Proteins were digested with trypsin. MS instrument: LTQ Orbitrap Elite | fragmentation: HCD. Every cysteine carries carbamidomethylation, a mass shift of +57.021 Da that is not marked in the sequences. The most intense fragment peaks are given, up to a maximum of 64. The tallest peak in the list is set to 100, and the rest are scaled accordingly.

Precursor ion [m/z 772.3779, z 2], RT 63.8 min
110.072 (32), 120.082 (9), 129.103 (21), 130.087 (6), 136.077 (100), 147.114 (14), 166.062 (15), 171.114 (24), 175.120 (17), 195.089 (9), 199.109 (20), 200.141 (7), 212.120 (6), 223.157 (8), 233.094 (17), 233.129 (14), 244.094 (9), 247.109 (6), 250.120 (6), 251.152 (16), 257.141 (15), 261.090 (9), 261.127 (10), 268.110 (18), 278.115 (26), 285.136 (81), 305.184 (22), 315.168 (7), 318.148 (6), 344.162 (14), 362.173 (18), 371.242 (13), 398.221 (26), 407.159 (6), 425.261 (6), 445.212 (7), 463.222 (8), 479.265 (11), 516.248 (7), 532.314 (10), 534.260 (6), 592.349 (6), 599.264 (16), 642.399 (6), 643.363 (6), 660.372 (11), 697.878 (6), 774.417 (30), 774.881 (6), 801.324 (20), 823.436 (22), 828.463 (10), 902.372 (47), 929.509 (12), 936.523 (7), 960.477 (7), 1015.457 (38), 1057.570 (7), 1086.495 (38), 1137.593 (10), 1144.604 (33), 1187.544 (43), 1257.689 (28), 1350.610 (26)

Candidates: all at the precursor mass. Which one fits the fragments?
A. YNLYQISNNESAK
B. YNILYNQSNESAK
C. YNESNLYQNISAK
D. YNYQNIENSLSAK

C.

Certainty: 99%
Interpreted peaks:
mz,ion
136.077,imm Y
278.115,b2
305.184,y3
823.436,y7
129.103,y1-18
147.114,y1
660.372,y6
1137.593,y10
532.314,y5
261.090,b2-17
200.141,y2-18
315.168,internal SNL
936.523,y8
250.120,a2
407.159,b3
130.087,y1-17
Probable co-eluting peptide: FHLSQTGEASIPVR (2+, m/z 771.41): y1 175.120, b2 285.136, y3 371.242, b3 398.221, y6 642.399, y8 828.463, y9 929.509, y10 1057.570, y11 1144.604, y12 1257.689